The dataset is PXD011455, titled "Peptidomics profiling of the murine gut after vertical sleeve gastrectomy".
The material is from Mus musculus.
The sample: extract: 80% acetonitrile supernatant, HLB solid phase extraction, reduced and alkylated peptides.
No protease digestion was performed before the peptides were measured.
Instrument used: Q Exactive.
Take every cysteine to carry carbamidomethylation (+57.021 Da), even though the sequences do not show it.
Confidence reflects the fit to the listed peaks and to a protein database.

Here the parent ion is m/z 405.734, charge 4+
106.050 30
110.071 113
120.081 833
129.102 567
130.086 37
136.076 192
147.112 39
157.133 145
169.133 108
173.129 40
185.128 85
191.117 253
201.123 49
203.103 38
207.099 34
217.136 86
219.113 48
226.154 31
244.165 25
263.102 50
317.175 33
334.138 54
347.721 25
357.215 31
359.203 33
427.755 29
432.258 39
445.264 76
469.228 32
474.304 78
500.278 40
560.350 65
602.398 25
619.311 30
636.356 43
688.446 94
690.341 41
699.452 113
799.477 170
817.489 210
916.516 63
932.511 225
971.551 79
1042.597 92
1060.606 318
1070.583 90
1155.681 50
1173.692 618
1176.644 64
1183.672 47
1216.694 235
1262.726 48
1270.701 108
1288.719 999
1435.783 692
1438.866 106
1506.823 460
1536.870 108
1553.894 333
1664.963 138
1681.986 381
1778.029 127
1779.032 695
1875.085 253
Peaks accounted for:
106.05	y1 +S
432.26	y4 +RGL
560.35	y5 +K
688.45	y6 +K
817.49	y7 +E
932.51	y8 +D
1060.61	y9 +K
1173.69	y10 +L
1288.72	y11 +D
1435.78	y12 +F
1506.82	y13 +A
185.13	b2 +LA
201.12	y2-18
799.48	y7-18
1042.60	y9-18
1155.68	y10-18
1270.70	y11-18
636.36	y11-17^2
157.13	a2
191.12	int AF-28
219.11	int AF
263.10	int FD
334.14	int AFD
357.22	int DLK
120.08	immonium F
Ranked matches:
  LAFDLKDEKKRGLS (confident, 99%)
Modifications: none
Chemical formula: C72H122N20O22
Share of listed intensity explained: 55%
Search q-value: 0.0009
Measured neutral mass: 1618.907 Da
Residues the ladder does not order: R11-L13